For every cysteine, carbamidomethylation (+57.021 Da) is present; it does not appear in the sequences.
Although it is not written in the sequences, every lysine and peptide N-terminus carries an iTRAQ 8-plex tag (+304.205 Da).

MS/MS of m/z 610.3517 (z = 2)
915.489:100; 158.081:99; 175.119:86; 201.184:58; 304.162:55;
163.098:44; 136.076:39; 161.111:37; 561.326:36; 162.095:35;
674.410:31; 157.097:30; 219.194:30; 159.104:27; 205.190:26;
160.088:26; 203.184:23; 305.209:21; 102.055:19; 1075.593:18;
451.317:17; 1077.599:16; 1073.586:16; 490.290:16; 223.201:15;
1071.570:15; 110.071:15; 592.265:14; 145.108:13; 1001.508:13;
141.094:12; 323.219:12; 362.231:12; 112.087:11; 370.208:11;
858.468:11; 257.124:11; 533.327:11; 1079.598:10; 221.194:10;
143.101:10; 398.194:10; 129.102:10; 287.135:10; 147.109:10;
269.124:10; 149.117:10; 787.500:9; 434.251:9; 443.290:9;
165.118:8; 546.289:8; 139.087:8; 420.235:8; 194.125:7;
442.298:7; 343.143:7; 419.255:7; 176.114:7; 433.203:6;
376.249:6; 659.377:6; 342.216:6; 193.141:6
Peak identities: 175.119 y1, 304.162 y2, 433.203 y3, 546.289 y4, 659.377 y5, 858.468 y8, 362.231 b1, 419.255 b2, 490.290 b3, 561.326 b4, 674.410 b5, 787.500 b6, 287.135 y2-NH3, 102.055 imm E, 112.087 imm R-NH3
Candidate: GGAALLEER (very high, 99%)
Modifications: only the fixed ones
Molecular formula: C45[13C]7H90N15[15N]O17
Monoisotopic mass: 1218.6875 Da
Matched intensity: 25%
Bonds covered: 8 of 8
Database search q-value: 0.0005
Order not shown by the fragments: none

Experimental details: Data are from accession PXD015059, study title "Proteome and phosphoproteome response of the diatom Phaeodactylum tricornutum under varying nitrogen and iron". Taxon: Phaeodactylum tricornutum. Proteolysis: trypsin. Measurements were performed with LTQ Orbitrap Velos as the instrument.